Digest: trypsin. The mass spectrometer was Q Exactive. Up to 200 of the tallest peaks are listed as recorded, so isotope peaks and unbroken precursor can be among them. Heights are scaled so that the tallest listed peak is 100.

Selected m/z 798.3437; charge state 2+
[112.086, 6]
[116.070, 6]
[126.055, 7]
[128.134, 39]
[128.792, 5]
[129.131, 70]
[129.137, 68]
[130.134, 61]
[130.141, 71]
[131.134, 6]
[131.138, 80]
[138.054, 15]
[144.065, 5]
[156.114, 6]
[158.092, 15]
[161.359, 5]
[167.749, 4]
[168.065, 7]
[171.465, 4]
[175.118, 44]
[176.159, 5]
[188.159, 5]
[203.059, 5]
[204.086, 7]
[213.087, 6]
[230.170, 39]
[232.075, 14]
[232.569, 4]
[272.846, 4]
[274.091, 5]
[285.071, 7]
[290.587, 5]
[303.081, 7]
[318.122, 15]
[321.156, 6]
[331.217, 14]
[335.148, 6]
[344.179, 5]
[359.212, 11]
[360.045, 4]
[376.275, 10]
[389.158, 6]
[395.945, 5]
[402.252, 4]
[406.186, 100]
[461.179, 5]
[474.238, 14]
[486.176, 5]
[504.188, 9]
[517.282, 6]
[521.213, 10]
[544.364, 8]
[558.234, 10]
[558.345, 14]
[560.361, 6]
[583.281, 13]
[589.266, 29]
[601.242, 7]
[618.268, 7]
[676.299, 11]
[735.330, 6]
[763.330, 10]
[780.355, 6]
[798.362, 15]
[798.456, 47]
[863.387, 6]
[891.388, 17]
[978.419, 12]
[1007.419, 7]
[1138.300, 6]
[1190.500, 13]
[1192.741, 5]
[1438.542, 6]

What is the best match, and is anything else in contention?
(tmt)-EDDSSQSPN(deam)AC(cam)R
Probability: 99%

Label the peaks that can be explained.
175.12 y1 | 335.15 y2 | 406.19 y3 | 521.21 y4 | 618.27 y5 | 1007.42 y9 | 359.21 b1 | 474.24 b2 | 589.27 b3 | 676.30 b4 | 763.33 b5 | 891.39 b6 | 978.42 b7 | 1190.50 b9 | 158.09 y1-NH3 | 318.12 y2-NH3 | 389.16 y3-NH3 | 504.19 y4-NH3 | 601.24 y5-NH3 | 331.22 a1 | 735.33 a5 | 863.39 a6 | 213.09 int(PN(deam)) | 232.08 int(AC(cam)) | 112.09 imm. R-NH3 | 230.17 tag ion | 128.13 reporter | 129.13 reporter | 129.14 reporter | 130.13 reporter | 130.14 reporter | 131.13 reporter | 131.14 reporter

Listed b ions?
b1, b2, b3, b4, b5, b6, b7 and b9.

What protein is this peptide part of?
Endoplasmic reticulum-Golgi intermediate compartment protein 2 (ERGIC2, Q96RQ1), residues 160 to 171.

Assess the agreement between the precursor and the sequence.
The deviation from the calculated m/z of 798.3439 is -0.2 ppm.